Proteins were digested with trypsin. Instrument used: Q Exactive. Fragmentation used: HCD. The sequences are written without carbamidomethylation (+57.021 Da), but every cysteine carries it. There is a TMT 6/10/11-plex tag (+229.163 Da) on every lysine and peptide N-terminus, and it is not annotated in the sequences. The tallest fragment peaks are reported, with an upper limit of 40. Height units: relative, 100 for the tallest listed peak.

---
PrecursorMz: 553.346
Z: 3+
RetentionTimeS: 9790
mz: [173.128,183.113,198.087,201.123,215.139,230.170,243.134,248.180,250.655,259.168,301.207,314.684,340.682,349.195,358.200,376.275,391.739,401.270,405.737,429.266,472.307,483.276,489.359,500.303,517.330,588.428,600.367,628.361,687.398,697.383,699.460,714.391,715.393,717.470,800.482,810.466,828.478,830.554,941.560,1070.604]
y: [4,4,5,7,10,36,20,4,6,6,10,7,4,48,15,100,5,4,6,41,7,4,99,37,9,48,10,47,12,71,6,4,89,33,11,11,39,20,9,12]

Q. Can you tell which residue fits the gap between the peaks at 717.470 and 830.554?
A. That is a gap of 113.084, so it matches leucine or isoleucine (L/I) (residue mass 113.084).

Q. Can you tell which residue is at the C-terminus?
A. Lysine, K.

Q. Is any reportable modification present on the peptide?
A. No modification to report.

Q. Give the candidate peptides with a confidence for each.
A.
1. AQAQSILEVLK (confidence 0.99)

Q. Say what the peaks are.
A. 173.128 int(SI-CO); 183.113 int(SI-H2O); 201.123 int(SI); 215.139 int(LE-CO); 230.170 cleaved tag; 243.134 int(LE); 301.207 b1; 376.275 y1; 401.270 a2; 429.266 b2; 472.307 a3; 483.276 b3-NH3; 489.359 y2; 500.303 b3; 588.428 y3; 600.367 a4; 628.361 b4; 687.398 a5; 697.383 b5-H2O; 699.460 y4-H2O; 715.393 b5; 717.470 y4; 800.482 a6; 810.466 b6-H2O; 828.478 b6; 830.554 y5; 941.560 b7; 1070.604 b8